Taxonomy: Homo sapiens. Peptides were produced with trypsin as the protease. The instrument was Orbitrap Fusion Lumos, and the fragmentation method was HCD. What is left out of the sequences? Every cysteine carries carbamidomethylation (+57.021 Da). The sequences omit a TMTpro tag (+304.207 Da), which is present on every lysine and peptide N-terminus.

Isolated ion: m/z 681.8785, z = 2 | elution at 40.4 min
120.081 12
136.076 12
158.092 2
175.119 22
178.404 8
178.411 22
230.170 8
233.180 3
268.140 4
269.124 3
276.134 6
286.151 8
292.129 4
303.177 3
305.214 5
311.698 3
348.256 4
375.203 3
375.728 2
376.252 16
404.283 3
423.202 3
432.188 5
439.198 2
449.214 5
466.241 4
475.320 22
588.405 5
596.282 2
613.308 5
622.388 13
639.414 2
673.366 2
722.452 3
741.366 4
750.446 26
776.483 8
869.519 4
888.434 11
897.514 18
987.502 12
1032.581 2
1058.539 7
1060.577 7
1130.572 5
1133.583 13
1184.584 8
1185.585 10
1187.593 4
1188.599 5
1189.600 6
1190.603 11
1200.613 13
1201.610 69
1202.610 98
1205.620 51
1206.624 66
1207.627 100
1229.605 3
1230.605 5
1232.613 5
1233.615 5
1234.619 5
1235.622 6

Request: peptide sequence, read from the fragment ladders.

Precursor (2+) at m/z 681.8785: neutral mass 1361.742 Da.

Starting from water plus a proton (19.018), the y series reads from the C-terminus:
y1 175.119: +156.101 = R
y2 303.177: +128.058 = Q
y3 466.241: +163.064 = Y
y4 613.308: +147.067 = F
y5 741.366: +128.058 = Q
y6 888.434: +147.068 = F
y7 987.502: +99.068 = V
From the final y ion to the full peptide (MH+): 375.25 = A with the terminal +304.21

The b series goes from the N-terminus, and its starting value is a proton (1.007):
b1 376.252: +375.245 = A with the terminal +304.21
b2 475.320: +99.068 = V
b3 622.388: +147.068 = F
b4 750.446: +128.058 = Q
b5 897.514: +147.068 = F
b6 1060.577: +163.063 = Y
From the last b ion to the whole peptide (MH+, less water): 284.16 = possibly Q + R

For the matched peptide, AVFQFYQR, the calculated mass is 1361.742 Da.

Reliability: 99%
Annotation: 120.081 = Imm-F, 136.076 = Imm-Y, 158.092 = y1-17, 175.119 = y1, 286.151 = y2-17, 303.177 = y2, 305.214 = whole tag, 348.256 = a1, 375.203 = internal VFQ, 376.252 = b1, 423.202 = internal FQF, 439.198 = internal QFY, 449.214 = y3-17, 466.241 = y3, 475.320 = b2, 596.282 = y4-17, 613.308 = y4, 622.388 = b3, 673.366 = prec-17(2+), 722.452 = a4, 741.366 = y5, 750.446 = b4, 869.519 = a5, 888.434 = y6, 897.514 = b5, 987.502 = y7, 1032.581 = a6, 1060.577 = b6